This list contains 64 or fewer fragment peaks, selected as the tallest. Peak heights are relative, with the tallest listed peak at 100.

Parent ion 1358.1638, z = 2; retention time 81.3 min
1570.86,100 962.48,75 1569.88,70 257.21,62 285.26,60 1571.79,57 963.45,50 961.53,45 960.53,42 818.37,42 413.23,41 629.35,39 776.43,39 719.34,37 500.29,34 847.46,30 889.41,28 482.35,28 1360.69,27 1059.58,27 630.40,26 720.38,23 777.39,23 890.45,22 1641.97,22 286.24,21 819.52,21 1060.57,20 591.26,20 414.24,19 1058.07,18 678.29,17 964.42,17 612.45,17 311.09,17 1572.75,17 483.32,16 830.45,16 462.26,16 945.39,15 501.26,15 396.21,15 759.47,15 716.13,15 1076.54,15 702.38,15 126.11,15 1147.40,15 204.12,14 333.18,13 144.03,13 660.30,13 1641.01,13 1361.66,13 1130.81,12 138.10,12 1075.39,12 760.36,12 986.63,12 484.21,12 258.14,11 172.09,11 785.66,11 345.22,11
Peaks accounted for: y3 at 333.18 | y4 at 462.26 | y5 at 591.26 | y6 at 719.34 | y7 at 818.37 | y8 at 889.41 | y9 at 960.53 | y10 at 1059.58 | y15 at 1569.88 | y15++ at 785.66 | y16 at 1641.01 | b1 at 172.09 | b2 at 285.26 | b3 at 413.23 | b4 at 500.29 | b6 at 776.43 | b7 at 847.46 | b8 at 962.48 | y6-NH3 at 702.38 | y19-H2O++ at 961.53 | b3-NH3 at 396.21 | b4-H2O at 482.35 | b5-H2O at 629.35 | b6-NH3 at 759.47 | b7-NH3 at 830.45 | b8-NH3 at 945.39 | a1 at 144.03 | a2 at 257.21 | b4 isotope at 501.26 | b6 isotope at 777.39 | y7 isotope at 819.52 | b8 isotope at 963.45 | y10 isotope at 1060.57
Best candidate: [Carbamidomethyl]-NLQSFEADLAPLGNEVAAVQEEASR
Estimated confidence: 85%
Mods: carbamidomethylation on the N-terminus; Calculated mass: 2714.3148 Da; Error: -0.6 ppm; Share of listed intensity explained: 61%; Residues whose order the peaks leave open: F5-E6, P11-E15, A23-R25

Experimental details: organism=Exaiptasia diaphana. Recorded for this sample: material: host tissue fraction (symbionts removed). The peptides come from proteins digested with trypsin. For these measurements the instrument was Orbitrap Fusion Lumos and fragmentation was done by HCD. Fragment m/z values are accurate only to about 0.5.